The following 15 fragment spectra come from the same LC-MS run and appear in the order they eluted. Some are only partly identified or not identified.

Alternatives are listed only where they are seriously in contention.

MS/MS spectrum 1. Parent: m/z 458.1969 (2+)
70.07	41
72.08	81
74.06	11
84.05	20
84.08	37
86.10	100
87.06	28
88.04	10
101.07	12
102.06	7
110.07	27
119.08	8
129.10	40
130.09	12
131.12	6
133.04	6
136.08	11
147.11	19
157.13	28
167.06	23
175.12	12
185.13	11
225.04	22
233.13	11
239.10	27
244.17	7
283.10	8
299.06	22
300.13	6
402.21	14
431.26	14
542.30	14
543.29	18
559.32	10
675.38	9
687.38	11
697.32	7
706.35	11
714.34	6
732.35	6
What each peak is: -
Candidate peptides: unassigned

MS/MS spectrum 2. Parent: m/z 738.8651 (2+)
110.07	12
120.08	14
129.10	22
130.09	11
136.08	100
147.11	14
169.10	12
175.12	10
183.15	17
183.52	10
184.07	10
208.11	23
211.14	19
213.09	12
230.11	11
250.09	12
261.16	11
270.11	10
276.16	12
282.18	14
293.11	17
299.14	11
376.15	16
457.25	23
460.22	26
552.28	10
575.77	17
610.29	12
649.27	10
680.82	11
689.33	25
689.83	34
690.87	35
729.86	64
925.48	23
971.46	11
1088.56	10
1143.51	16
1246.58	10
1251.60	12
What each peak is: -
Candidate peptides: unassigned

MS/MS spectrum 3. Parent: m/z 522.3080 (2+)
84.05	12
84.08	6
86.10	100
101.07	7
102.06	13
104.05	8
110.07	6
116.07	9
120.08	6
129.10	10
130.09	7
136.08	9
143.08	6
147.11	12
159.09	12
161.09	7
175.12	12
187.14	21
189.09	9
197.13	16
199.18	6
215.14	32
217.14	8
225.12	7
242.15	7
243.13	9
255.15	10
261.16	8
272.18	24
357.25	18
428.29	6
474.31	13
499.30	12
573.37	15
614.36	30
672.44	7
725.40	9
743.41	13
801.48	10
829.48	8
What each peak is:
| m/z | ion |
|---|---|
| 175.12 | y1+ |
| 474.31 | y4+ |
| 573.37 | y5+ |
| 672.44 | y6+ |
| 801.48 | y7+ |
| 243.13 | b2+ |
| 225.12 | b2-H2O+ |
| 102.06 | a1+ |
| 215.14 | a2+ |
| 84.05 | imm E-H2O |
| 86.10 | imm L/I |
Candidate peptides:
1. EIEVVLVSR | strong

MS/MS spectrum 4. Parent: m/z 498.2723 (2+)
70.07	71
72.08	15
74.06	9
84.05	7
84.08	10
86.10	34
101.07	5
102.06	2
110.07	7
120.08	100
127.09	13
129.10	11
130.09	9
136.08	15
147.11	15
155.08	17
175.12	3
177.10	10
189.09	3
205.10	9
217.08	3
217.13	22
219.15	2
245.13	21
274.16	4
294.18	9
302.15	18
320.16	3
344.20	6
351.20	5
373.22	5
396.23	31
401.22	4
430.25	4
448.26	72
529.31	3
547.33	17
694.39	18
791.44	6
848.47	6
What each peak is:
| m/z | ion |
|---|---|
| 147.11 | y1+ |
| 294.18 | y2+ |
| 351.20 | y3+ |
| 448.26 | y4+ |
| 547.33 | y5+ |
| 694.39 | y6+ |
| 791.44 | y7+ |
| 396.23 | y7++ |
| 848.47 | y8+ |
| 205.10 | b2+ |
| 302.15 | b3+ |
| 129.10 | y1-H2O+ |
| 130.09 | y1-NH3+ |
| 430.25 | y4-H2O+ |
| 177.10 | a2+ |
| 274.16 | a3+ |
| 127.09 | internal-GP-CO |
| 155.08 | internal-GP |
| 217.13 | internal-PF-CO |
| 245.13 | internal-PF |
| 344.20 | internal-PFV |
| 401.22 | internal-GPFV |
| 70.07 | imm P |
| 72.08 | imm V |
| 84.08 | imm K-NH3 |
| 120.08 | imm F |
Candidate peptides:
1. FGPFVPGFK | very strong

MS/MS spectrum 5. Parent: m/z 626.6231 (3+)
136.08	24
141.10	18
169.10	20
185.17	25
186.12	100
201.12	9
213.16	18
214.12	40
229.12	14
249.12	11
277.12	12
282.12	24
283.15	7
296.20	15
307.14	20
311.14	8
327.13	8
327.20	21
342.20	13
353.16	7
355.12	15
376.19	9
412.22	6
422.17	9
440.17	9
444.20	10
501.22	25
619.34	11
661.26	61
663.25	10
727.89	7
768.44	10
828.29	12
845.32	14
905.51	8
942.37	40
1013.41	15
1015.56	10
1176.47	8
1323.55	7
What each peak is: -
Candidate peptides: unassigned

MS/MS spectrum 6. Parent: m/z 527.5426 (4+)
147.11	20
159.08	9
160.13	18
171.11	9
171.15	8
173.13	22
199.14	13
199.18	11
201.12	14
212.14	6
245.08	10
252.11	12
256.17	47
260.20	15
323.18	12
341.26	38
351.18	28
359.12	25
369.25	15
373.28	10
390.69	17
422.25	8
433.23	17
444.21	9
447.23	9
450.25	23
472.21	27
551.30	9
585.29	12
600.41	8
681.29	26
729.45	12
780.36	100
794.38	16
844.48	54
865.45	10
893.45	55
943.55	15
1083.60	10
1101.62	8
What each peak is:
| m/z | ion |
|---|---|
| 147.11 | y1+ |
| 260.20 | y2+ |
| 373.28 | y3+ |
| 600.41 | y5+ |
| 729.45 | y6+ |
| 844.48 | y7+ |
| 943.55 | y8+ |
| 1101.62 | y10+ |
| 351.18 | b4+ |
| 450.25 | b5+ |
| 551.30 | b6+ |
| 780.36 | b9+ |
| 390.69 | b9++ |
| 893.45 | b10+ |
| 447.23 | b10++ |
| 1083.60 | y10-H2O+ |
| 323.18 | a4+ |
| 422.25 | a5+ |
| 865.45 | a10+ |
| 159.08 | internal-TG |
| 171.11 | internal-IG |
| 173.13 | internal-VT-CO |
| 201.12 | internal-VT |
| 245.08 | internal-DE |
| 252.11 | internal-GGH |
| 359.12 | internal-DEN |
| 472.21 | internal-DENL |
Candidate peptides:
1. VGGHVTGGDIIGTVDENLLIK | very strong

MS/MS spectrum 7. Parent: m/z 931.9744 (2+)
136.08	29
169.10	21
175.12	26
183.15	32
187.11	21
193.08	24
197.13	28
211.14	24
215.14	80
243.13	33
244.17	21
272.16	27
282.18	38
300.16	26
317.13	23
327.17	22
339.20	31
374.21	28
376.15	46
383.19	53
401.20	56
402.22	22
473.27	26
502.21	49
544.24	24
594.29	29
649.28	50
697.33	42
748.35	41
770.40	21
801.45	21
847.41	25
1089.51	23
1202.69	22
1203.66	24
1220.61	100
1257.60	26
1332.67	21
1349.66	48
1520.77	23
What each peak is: -
Candidate peptides: not identified

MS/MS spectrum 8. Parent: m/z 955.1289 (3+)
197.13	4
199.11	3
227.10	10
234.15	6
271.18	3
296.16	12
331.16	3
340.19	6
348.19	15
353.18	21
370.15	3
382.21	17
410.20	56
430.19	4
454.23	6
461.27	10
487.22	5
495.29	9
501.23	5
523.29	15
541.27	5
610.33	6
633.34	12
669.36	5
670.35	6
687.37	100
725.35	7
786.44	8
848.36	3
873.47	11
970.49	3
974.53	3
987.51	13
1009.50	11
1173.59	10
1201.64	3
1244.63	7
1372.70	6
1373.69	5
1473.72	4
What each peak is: -
Candidate peptides: no reliable match

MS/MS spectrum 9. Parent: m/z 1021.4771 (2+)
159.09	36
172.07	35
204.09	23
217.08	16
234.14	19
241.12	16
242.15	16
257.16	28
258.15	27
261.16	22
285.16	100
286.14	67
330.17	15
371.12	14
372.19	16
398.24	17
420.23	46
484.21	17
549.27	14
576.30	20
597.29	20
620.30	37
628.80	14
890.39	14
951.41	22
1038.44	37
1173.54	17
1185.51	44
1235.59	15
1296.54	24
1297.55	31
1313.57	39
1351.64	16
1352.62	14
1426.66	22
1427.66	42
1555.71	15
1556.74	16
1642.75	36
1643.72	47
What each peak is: -
Candidate peptides: unassigned

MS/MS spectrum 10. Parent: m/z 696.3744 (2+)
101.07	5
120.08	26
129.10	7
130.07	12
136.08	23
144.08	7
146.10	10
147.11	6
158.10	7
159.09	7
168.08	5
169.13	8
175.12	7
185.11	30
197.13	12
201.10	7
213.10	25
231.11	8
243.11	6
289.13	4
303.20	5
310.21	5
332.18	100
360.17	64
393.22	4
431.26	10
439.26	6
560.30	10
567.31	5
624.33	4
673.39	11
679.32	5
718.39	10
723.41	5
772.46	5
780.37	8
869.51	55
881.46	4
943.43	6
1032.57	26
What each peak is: -
Candidate peptides: no reliable match

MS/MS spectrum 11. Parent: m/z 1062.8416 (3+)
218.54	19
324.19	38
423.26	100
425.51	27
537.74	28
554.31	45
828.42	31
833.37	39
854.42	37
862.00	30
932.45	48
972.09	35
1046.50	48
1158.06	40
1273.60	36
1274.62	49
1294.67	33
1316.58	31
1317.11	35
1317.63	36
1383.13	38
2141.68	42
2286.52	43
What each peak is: -
Candidate peptides: unassigned

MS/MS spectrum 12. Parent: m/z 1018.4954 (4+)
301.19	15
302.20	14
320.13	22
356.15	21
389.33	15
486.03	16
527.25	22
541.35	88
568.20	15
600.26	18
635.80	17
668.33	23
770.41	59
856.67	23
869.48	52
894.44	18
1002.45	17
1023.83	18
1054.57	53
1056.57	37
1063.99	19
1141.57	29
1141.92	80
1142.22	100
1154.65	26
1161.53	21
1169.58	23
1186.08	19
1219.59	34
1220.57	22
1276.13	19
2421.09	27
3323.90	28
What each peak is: -
Candidate peptides: no reliable match

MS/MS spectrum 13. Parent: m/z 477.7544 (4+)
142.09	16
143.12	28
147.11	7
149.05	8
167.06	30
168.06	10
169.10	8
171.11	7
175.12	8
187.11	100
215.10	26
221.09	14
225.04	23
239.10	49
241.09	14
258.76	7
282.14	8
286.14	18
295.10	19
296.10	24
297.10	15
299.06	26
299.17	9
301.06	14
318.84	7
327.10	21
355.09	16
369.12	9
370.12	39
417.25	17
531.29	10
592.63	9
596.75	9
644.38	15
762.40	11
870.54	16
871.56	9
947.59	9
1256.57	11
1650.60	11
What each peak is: -
Candidate peptides: no confident match

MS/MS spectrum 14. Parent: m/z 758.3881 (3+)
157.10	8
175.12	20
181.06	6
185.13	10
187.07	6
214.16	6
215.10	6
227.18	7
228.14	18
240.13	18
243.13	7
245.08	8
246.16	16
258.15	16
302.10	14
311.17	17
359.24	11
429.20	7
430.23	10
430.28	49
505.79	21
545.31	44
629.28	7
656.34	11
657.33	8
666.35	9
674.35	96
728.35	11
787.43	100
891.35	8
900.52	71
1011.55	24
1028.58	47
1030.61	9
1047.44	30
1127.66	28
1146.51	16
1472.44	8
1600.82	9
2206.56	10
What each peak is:
| m/z | ion |
|---|---|
| 175.12 | y1+ |
| 246.16 | y2+ |
| 359.24 | y3+ |
| 430.28 | y4+ |
| 545.31 | y5+ |
| 674.35 | y6+ |
| 787.43 | y7+ |
| 900.52 | y8+ |
| 1028.58 | y9+ |
| 1127.66 | y10+ |
| 157.10 | b2+ |
| 258.15 | b3+ |
| 430.23 | b5+ |
| 1047.44 | b11+ |
| 1146.51 | b12+ |
| 656.34 | y6-H2O+ |
| 657.33 | y6-NH3+ |
| 1011.55 | y9-NH3+ |
| 505.79 | y9-H2O++ |
| 240.13 | b3-H2O+ |
| 311.17 | b4-H2O+ |
| 728.35 | b8-H2O+ |
| 185.13 | internal-AI |
| 187.07 | internal-GE |
| 215.10 | internal-DV |
| 227.18 | internal-LL |
| 228.14 | internal-VQ |
| 243.13 | internal-LE |
| 245.08 | internal-ED |
| 302.10 | internal-GED |
| 429.20 | internal-LEDA |
Candidate peptides:
1. GVTATGC[Carbamidomethyl]VGEDVVQLLEDAIAR | very strong

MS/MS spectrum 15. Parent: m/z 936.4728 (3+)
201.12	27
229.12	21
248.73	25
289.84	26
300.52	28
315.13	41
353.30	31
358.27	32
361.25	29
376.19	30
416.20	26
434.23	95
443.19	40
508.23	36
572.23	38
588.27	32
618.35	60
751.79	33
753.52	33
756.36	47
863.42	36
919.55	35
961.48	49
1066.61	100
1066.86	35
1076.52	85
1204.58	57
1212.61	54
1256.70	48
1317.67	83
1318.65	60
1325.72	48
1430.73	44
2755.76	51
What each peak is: -
Candidate peptides: none found

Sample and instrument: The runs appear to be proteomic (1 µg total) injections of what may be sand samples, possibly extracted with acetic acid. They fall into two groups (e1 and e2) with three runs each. The proteins underwent trypsin digestion. The peptide ions were fragmented by HCD.